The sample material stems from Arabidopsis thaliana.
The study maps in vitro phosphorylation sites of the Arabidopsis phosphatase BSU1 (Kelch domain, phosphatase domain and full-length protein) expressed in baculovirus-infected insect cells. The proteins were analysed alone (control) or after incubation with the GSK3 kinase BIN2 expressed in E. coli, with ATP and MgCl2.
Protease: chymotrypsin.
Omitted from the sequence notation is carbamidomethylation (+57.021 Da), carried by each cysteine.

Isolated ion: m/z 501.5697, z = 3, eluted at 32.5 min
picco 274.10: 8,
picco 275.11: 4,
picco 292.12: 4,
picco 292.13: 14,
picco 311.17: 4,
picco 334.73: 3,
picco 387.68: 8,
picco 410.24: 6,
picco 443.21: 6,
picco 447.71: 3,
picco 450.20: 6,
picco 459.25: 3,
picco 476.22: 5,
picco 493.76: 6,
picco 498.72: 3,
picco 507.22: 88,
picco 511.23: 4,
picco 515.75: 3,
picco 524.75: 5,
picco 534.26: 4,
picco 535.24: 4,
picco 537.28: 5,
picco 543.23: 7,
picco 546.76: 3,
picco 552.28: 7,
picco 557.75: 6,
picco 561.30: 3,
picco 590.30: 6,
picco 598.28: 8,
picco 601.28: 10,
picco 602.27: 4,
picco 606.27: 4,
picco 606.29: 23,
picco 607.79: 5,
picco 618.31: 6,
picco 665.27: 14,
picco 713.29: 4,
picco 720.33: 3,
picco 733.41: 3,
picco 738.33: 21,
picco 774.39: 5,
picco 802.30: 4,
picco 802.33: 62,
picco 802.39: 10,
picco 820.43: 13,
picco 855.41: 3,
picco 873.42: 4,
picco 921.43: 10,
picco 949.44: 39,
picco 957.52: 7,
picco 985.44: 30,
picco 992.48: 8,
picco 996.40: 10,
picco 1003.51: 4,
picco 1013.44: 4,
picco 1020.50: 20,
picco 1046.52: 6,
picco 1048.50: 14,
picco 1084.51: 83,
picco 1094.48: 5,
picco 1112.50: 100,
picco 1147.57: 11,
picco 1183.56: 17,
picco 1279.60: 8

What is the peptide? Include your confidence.
1) M[Oxidation]RVM[Oxidation]DHPNVVCL (near certain)

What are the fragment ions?
292.13 y(2)
311.17 int. PNV
410.24 int. PNVV
450.20 b(7)^2
507.22 b(8)^2
601.28 b(5)-CH4SO
606.29 b(10)^2
665.27 b(5)
738.33 b(6)-CH4SO
802.33 b(6)
949.44 b(8)-CH4SO
985.44 a(8)
996.40 b(8)-NH3
1013.44 b(8)
1048.50 b(9)-CH4SO
1084.51 a(9)
1094.48 b(9)-H2O
1112.50 b(9)
1147.57 b(10)-CH4SO

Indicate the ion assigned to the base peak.
The ion b(9) accounts for m/z 1112.50: the first 9 residues (MRVMDHPNV), charge 1+.

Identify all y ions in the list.
y2.

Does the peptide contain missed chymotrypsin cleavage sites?
There are none.